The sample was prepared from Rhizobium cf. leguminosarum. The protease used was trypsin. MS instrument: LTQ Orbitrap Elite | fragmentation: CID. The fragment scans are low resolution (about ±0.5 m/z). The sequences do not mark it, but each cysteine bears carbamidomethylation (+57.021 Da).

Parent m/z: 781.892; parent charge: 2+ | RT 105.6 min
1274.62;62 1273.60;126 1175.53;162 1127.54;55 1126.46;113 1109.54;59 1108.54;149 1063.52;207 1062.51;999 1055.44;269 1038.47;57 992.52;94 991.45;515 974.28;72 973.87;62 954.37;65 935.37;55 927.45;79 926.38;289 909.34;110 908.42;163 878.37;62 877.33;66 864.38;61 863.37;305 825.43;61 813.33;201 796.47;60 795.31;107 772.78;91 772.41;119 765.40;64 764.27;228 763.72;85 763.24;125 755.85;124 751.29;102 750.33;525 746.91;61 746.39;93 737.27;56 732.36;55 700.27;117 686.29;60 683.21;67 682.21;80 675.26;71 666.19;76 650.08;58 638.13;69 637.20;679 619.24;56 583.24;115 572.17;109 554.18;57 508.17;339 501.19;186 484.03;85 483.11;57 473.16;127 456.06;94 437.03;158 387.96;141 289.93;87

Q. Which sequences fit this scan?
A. ANSDLAQLIEAFDR 99%

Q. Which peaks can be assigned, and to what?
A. 1062.51 y(9) | 637.20 y(5) | 750.33 y(6) | 991.45 y(8) | 508.17 y(4) | 863.37 y(7) | 926.38 b(9) | 1055.44 b(10) | 1063.52 y(9) M+1 | 813.33 b(8) | 501.19 b(5) | 908.42 b(9)-H2O | 1175.53 y(10) | 437.03 y(3) | 1108.54 b(11)-H2O | 387.96 b(4) | 473.16 a(5) | 1273.60 b(12) | 700.27 b(7) | 1126.46 b(11) | 572.17 b(6) | 795.31 b(8)-H2O | 751.29 y(6) M+1 | 992.52 y(8) M+1 | 746.39 y(13)++ | 772.78 precursor-H2O++ | 289.93 y(2) | 484.03 b(5)-NH3 | 682.21 b(7)-H2O | 927.45 b(9) M+1 | 638.13 y(5) M+1 | 1274.62 b(12) M+1 | 864.38 y(7) M+1 | 796.47 b(8)-H2O M+1 | 554.18 b(6)-H2O | 1038.47 b(10)-NH3 | 483.11 b(5)-H2O | 737.27 y(13)-H2O++ | 619.24 y(5)-H2O | 1127.54 b(11) M+1 | 732.36 y(6)-H2O

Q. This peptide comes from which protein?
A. Uncharacterized protein (BMW22_10360, A0A1L3Z8H8, Rhizobium leguminosarum), residues 2 to 15.